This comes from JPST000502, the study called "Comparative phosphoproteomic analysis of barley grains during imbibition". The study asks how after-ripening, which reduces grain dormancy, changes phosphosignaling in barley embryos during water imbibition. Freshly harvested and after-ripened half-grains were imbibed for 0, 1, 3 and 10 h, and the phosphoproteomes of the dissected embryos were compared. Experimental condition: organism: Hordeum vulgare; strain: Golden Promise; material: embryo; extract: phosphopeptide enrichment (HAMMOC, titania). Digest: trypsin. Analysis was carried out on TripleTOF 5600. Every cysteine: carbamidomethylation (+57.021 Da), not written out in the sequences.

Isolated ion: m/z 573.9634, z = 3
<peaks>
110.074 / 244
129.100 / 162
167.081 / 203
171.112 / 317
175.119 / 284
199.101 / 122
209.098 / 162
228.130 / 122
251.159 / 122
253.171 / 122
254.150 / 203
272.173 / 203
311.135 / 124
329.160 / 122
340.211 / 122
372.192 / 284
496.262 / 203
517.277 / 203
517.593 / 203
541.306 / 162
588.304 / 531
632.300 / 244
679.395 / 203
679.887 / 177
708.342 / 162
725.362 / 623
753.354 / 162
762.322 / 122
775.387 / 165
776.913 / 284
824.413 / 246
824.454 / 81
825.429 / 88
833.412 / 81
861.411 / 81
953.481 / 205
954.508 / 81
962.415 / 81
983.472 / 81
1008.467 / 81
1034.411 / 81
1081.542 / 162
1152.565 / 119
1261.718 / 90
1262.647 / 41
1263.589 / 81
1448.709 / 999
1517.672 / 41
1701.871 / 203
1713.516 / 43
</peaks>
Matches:
1. VATPAQAQEVHANLRD: confident
Formula: C72H118N24O25; Calculated mass: 1718.8700 Da; Precursor error: -0.9 ppm; Share of listed intensity explained: 46%; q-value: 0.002; Measured neutral mass: 1718.868 Da; Residues whose order the peaks leave open: V1-A2, P4-Q6, E9-V10, N13-D16
Assignments: y4 (517.277), y5 (588.304), y6 (725.362), y8 (953.481), y9 (1081.542), y10 (1152.565), y13 (1448.709), y14++ (775.387), b2 (171.112), y6-NH3 (708.342), y11-H2O (1262.647), y11-NH3 (1263.589), y11-NH3++ (632.300), b3-H2O (254.150), immonium H (110.074)